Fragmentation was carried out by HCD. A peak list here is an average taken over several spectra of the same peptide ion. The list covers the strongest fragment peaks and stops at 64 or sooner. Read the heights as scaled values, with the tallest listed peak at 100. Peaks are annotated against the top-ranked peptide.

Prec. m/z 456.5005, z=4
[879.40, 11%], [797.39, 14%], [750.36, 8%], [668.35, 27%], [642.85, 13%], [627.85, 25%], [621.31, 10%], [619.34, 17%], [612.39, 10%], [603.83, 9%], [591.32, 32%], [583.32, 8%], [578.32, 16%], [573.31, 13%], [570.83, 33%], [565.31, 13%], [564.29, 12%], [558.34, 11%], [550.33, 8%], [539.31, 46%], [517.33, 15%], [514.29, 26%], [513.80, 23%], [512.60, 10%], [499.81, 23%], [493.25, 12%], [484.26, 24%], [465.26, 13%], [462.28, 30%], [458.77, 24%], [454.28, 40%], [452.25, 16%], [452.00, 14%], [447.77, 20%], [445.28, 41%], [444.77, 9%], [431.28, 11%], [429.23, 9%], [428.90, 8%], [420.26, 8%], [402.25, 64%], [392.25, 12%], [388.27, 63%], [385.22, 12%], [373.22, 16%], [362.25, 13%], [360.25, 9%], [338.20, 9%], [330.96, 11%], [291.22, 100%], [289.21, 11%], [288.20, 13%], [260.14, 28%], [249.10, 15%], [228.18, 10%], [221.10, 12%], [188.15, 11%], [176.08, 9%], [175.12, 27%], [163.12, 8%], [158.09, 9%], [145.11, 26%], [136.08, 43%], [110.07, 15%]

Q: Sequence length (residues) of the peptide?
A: The peptide is 12 residues long.

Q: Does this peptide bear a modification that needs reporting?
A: Affirmative: an iTRAQ 4-plex tag on the N-terminus and an iTRAQ 4-plex tag on K5.

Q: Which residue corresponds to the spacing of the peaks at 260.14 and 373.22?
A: Taking the difference yields 113.08, in agreement with leucine or isoleucine (L/I), residue mass 113.08.

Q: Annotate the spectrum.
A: 175.12 = y1+ +R; 288.20 = y2+ +L; 402.25 = y3+ +N; 539.31 = y4+ +H; 668.35 = y5+ +E; 797.39 = y6+ +E; 603.83 = y8++ +K(+144.10)H; 484.26 = y10+++ +PF; 260.14 = b1+ +(+144.10)-D; 373.22 = b2+ +I; 445.28 = b5++ +PFK(+144.10); 513.80 = b6++ +H; 578.32 = b7++ +E; 642.85 = b8++ +E; 428.90 = b8+++; 512.60 = b10+++ +HN; 158.09 = y1-NH3+; 385.22 = y3-NH3+; 452.00 = precursor-H2O++++; 452.25 = precursor-NH3++++; 517.33 = int PFK(+144.10); 110.07 = imm H; 145.11 = cleaved tag; 429.23 = b8+++ isotope

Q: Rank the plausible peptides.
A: (+144.10)-DIPFK(+144.10)HEEHNLR
Estimated confidence: 0.99
Alternative assignments: nothing close

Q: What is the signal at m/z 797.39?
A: m/z 797.39 is labelled y6+, which refers to the last 6 residues (EEHNLR), charge 1+.

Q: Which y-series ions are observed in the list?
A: y1, y2, y3, y4, y5, y6, y8 and y10.

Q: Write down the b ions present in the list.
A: b1, b2, b5, b6, b7, b8 and b10.